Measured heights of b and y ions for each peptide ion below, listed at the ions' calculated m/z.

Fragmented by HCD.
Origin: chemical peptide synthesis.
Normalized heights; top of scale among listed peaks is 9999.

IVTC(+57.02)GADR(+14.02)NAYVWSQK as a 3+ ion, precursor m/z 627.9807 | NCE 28
Peak: 147.113 / 200 "y1"
Peak: 213.160 / 1200 "b2"
Peak: 275.171 / 100 "y2"
Peak: 314.207 / 200 "b3"
Peak: 362.203 / 400 "y3"
Peak: 548.283 / 600 "y4"
Peak: 583.309 / 200 "y9++"
Peak: 640.823 / 100 "y10++"
Peak: 647.351 / 300 "y5"
Peak: 676.341 / 200 "y11++"
Peak: 704.852 / 1600 "y12++"
Peak: 784.867 / 1600 "y13++"
Peak: 810.414 / 200 "y6"
Peak: 835.391 / 9999 "y14++"
Peak: 884.925 / 1600 "y15++"

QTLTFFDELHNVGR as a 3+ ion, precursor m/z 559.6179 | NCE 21
Peak: 230.114 / 1064 "b2"
Peak: 291.659 / 425 "y5++"
Peak: 343.198 / 213 "b3"
Peak: 348.201 / 425 "y6++"
Peak: 412.722 / 425 "y7++"
Peak: 445.252 / 638 "y4"
Peak: 470.236 / 1915 "y8++"
Peak: 543.770 / 9784 "y9++"
Peak: 582.311 / 638 "y5"
Peak: 617.304 / 9999 "y10++"
Peak: 667.828 / 7446 "y11++"
Peak: 724.370 / 4255 "y12++"
Peak: 774.894 / 851 "y13++"

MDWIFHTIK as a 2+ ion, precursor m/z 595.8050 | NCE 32
Peak: 147.113 / 7001 "y1"
Peak: 247.075 / 6201 "b2"
Peak: 260.197 / 1600 "y2"
Peak: 361.245 / 3899 "y3"
Peak: 433.154 / 6498 "b3"
Peak: 472.771 / 2800 "y7++"
Peak: 498.303 / 4199 "y4"
Peak: 530.285 / 1200 "y8++"
Peak: 546.238 / 1100 "b4"
Peak: 645.372 / 9999 "y5"
Peak: 758.456 / 6601 "y6"
Peak: 830.365 / 600 "b6"
Peak: 944.535 / 4299 "y7"
Peak: 1059.562 / 3601 "y8"

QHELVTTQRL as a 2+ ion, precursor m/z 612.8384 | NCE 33
Peak: 132.102 / 100 "y1"
Peak: 266.125 / 1700 "b2"
Peak: 288.203 / 300 "y2"
Peak: 395.167 / 1300 "b3"
Peak: 416.262 / 500 "y3"
Peak: 508.251 / 300 "b4"
Peak: 517.309 / 1500 "y4"
Peak: 547.291 / 2199 "b9++"
Peak: 548.809 / 1999 "y9++"
Peak: 607.320 / 200 "b5"
Peak: 618.357 / 7499 "y5"
Peak: 717.425 / 7299 "y6"
Peak: 830.509 / 6899 "y7"
Peak: 959.552 / 9999 "y8"
Peak: 1096.611 / 200 "y9"

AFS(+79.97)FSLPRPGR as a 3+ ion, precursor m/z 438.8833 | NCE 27
Peak: 175.119 / 700 "y1"
Peak: 219.113 / 3401 "b2"
Peak: 291.677 / 2600 "y5++"
Peak: 329.193 / 1100 "y3"
Peak: 348.219 / 1899 "y6++"
Peak: 386.111 / 500 "b3"
Peak: 391.735 / 7699 "y7++"
Peak: 465.269 / 9999 "y8++"
Peak: 548.769 / 8500 "y9++"
Peak: 582.347 / 800 "y5"

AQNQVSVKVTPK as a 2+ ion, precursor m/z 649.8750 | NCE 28
Peak: 147.113 / 800 "y1"
Peak: 200.103 / 7997 "b2"
Peak: 244.166 / 9101 "y2"
Peak: 314.146 / 1800 "b3"
Peak: 345.213 / 4199 "y3"
Peak: 442.204 / 2700 "b4"
Peak: 444.282 / 1200 "y4"
Peak: 493.306 / 500 "y9++"
Peak: 528.296 / 200 "b10++"
Peak: 541.273 / 2300 "b5"
Peak: 550.327 / 9999 "y10++"
Peak: 572.377 / 2199 "y5"
Peak: 614.356 / 1899 "y11++"
Peak: 671.445 / 1200 "y6"
Peak: 727.373 / 500 "b7"
Peak: 758.477 / 9198 "y7"
Peak: 855.468 / 400 "b8"
Peak: 857.545 / 6498 "y8"
Peak: 954.537 / 2400 "b9"
Peak: 985.604 / 2600 "y9"
Peak: 1055.584 / 4799 "b10"
Peak: 1099.647 / 7997 "y10"

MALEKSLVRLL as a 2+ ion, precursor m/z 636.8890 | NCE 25
Peak: 132.102 / 300 "y1"
Peak: 203.085 / 2600 "b2"
Peak: 245.186 / 700 "y2"
Peak: 316.169 / 2600 "b3"
Peak: 401.287 / 2400 "y3"
Peak: 414.787 / 500 "y7++"
Peak: 445.212 / 3999 "b4"
Peak: 479.308 / 1600 "y8++"
Peak: 500.355 / 1999 "y4"
Peak: 514.800 / 4099 "b9++"
Peak: 535.850 / 7597 "y9++"
Peak: 573.307 / 1200 "b5"
Peak: 613.440 / 1500 "y5"
Peak: 660.339 / 1300 "b6"
Peak: 700.472 / 9999 "y6"
Peak: 773.423 / 700 "b7"
Peak: 828.567 / 6000 "y7"
Peak: 872.491 / 1300 "b8"
Peak: 957.609 / 3798 "y8"
Peak: 1070.693 / 1300 "y9"